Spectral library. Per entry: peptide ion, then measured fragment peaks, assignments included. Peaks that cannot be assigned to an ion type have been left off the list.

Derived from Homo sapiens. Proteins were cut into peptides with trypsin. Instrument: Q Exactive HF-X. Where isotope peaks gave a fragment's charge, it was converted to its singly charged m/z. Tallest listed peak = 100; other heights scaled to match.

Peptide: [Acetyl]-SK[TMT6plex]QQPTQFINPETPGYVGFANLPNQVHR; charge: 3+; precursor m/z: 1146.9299
- 101.071:6 (immonium Q)
- 120.081:13 (immonium F)
- 136.076:6 (immonium Y)
- 155.082:10 (int PG)
- 175.119:16 (y1)
- 181.098:7 (int PT-H2O)
- 199.108:12 (int PT)
- 212.103:10 (int NP)
- 227.103:21 (int PE)
- 230.171:9 (tag ion)
- 276.135:4 (int QF)
- 309.156:17 (int QPT-H2O)
- 310.140:7 (int PET-H2O)
- 312.179:10 (y2)
- 318.146:20 (int PGY)
- 327.167:23 (int QPT)
- 328.151:18 (int PET)
- 340.162:5 (int PNQ)
- 341.146:6 (int NPE)
- 389.219:7 (int QFI)
- 411.248:4 (y3)
- 417.214:6 (int PGYV)
- 446.241:7 (int FANL)
- 474.236:11 (int PTQF)
- 487.309:15 (b2)
- 587.373:5 (a3)
- 597.357:5 (b3-H2O)
- 615.367:29 (b3)
- 715.432:15 (a4)
- 733.374:7 (y6-NH3)
- 743.427:100 (b4)
- 750.402:35 (y6)
- 840.481:4 (b5)
- 863.487:8 (y7)
- 923.516:9 (b6-H2O)
- 941.530:13 (b6)
- 977.530:9 (y8)
- 1041.592:5 (a7)
- 1048.567:14 (y9)
- 1051.574:6 (b7-H2O)
- 1069.587:25 (b7)
- 1188.660:6 (a8)
- 1195.637:6 (y10)
- 1198.640:4 (b8-H2O)
- 1216.655:42 (b8)
- 1252.656:28 (y11)
- 1329.739:12 (b9)
- 1351.725:12 (y12)
- 1443.781:18 (b10)
- 1571.810:5 (y14)
- 1652.852:5 (b12-NH3)
- 1668.864:32 (y15)
- 1770.915:5 (b13)
Est. probability: 99%

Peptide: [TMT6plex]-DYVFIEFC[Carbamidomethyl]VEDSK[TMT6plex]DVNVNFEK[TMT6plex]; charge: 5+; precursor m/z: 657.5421
- 102.055:15 (immonium E)
- 120.081:100 (immonium F)
- 133.043:14 (immonium C(cam))
- 136.076:22 (immonium Y)
- 186.124:6 (int VN-CO)
- 214.119:7 (int VN)
- 230.171:58 (tag ion)
- 232.112:14 (int C[Carbamidomethyl]V-CO)
- 243.135:8 (int IE)
- 260.107:5 (int C[Carbamidomethyl]V)
- 308.107:10 (int FC[Carbamidomethyl])
- 345.198:12 (b1)
- 376.277:59 (y1)
- 480.265:7 (a2)
- 487.310:6 (y2-H2O)
- 505.320:35 (y2)
- 508.262:25 (b2)
- 560.325:5 (int DSK[TMT6plex])
- 579.335:8 (a3)
- 607.330:56 (b3)
- 652.386:23 (y3)
- 675.352:7 (int DSK[TMT6plex]D)
- 726.404:7 (a4)
- 749.404:7 (y4-NH3)
- 754.400:70 (b4)
- 766.432:19 (y4)
- 867.483:22 (b5)
- 996.526:21 (b6)
Est. probability: 99%